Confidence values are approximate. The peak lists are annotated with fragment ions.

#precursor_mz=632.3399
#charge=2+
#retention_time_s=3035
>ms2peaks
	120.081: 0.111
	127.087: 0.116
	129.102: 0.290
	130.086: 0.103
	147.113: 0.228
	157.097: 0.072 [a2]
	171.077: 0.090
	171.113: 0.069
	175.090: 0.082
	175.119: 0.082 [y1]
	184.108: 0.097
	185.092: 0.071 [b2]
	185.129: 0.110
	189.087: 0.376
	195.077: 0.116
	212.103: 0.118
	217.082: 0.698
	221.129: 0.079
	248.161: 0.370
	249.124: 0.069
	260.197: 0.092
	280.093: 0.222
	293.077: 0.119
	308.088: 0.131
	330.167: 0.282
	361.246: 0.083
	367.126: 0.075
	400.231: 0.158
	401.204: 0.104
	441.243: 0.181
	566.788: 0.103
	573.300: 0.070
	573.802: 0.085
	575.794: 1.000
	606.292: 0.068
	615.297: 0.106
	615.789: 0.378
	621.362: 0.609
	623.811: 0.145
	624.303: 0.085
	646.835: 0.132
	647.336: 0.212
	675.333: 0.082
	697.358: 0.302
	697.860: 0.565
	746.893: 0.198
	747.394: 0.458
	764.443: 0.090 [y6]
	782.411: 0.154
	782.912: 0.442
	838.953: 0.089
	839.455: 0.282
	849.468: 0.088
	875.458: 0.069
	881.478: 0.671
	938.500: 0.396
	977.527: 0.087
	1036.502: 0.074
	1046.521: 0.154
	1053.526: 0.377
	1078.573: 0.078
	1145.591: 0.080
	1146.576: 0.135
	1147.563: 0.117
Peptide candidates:
1) SPSDILEIHPR (0.50)
2) GRREFTQEIK (0.05)
More than one sequence is compatible with the scan.
Observed mass: 1262.665 Da
Probably mixed in: SELAVTFVNTRPSQDTK (3+), giving 147.113 is y1, 217.082 is b2, 248.161 is y2, 330.167 is b3, 401.204 is b4, 675.333 is y6, 1046.521 is y9, 1145.591 is y10

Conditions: organism=Cricetulus griseus. Cells treated briefly with cycloheximide, pelleted, RIPA lysis with sonication, semi-automated SP3 tryptic digestion; nano-LC C18 (50 cm PepMap) 140 min gradient, Orbitrap Eclipse positive-mode DDA with HCD, Orbitrap MS2. Sample conditions: strain: CHO-K1GS (non-antibody producing); material: cell pellet; medium: CD FortiCHO with 4 mM L-glutamine; treatment: cycloheximide before harvest; dose: 100 µg/ml for 5 min; time: 96 h (exponential phase). Proteolysis: trypsin. Note that the data were acquired on Orbitrap Eclipse with HCD fragmentation.